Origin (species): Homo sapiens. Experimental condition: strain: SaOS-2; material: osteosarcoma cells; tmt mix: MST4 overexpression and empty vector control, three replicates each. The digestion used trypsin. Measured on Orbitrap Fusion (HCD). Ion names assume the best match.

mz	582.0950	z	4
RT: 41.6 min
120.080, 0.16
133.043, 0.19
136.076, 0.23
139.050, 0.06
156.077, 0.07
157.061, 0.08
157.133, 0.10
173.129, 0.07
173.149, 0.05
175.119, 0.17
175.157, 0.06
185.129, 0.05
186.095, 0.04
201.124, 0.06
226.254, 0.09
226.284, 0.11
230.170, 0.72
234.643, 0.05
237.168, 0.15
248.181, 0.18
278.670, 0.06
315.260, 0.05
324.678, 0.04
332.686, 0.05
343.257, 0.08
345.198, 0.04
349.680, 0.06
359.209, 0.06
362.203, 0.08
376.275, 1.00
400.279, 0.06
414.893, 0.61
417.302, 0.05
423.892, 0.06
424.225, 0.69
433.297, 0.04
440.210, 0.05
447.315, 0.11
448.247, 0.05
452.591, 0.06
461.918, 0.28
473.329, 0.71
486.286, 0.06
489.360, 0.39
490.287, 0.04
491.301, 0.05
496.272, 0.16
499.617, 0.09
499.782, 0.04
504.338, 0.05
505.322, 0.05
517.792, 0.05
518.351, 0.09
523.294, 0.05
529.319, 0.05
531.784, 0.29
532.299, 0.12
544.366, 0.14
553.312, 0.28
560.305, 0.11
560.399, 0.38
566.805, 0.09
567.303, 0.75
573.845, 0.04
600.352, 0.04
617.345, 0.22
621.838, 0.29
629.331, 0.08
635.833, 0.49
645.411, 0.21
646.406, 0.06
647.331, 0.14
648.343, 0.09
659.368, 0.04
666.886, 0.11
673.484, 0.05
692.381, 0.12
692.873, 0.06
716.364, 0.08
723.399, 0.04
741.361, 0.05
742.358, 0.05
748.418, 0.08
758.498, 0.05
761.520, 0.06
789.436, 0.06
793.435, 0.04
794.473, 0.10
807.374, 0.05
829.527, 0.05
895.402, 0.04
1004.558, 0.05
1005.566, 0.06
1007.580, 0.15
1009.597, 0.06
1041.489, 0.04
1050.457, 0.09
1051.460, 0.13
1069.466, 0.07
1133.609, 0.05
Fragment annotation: 376.275 y1, 473.329 y2, 237.168 y2^2, 544.366 y3, 645.411 y4, 758.498 y5, 829.527 y6, 345.198 b1, 531.784 b5^2, 1133.609 b6, 567.303 b6^2, 635.833 b7^2, 424.225 b7^3, 692.381 b8^2, 461.918 b8^3, 499.617 b9^3, 523.294 b10^3, 133.043 immonium C(cam), 230.170 intact tag
Likeliest peptide: [+229.1629]-DK[+229.1629]EAC[+57.0215]AHLLAITAPK[+229.1629] (confident)
Matched intensity: 44% | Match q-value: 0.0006 | Protein match: Sperm-associated antigen 1 (SPAG1, Q07617) | Protein positions: 821-835 | Species: Homo sapiens | Precursor neutral mass: 2324.351 Da | Residues the ladder does not order: K2-C5